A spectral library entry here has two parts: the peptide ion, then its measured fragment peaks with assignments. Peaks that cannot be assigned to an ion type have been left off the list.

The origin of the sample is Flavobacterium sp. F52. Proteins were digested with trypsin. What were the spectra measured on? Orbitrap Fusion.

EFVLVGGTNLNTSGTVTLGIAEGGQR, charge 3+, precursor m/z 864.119
249.125 6 a(2)
270.182 6 int(LVG)
277.118 8 b(2)
376.185 31 b(3)
417.215 12 y(4)
489.269 24 b(4)
501.272 6 y(10)²⁺
546.261 28 y(5)
588.337 17 b(5)
617.297 52 y(6)
645.357 6 b(6)
730.383 21 y(7)
787.401 100 y(8)
828.917 6 y(17)-NH3²⁺
858.437 6 prec-NH3³⁺
900.489 17 y(9)
1001.536 23 y(10)
1002.012 11 y(21)²⁺
1030.563 6 b(10)
Match probability: 99%

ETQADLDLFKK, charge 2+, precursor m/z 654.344
412.178 15 b(4)-H2O
530.794 12 y(9)-NH3²⁺
535.365 22 y(4)
539.303 36 y(9)²⁺
589.823 27 y(10)²⁺
645.339 100 prec-H2O²⁺
650.391 14 y(5)
763.474 29 y(6)
878.496 33 y(7)
949.533 36 y(8)
Match probability: 99%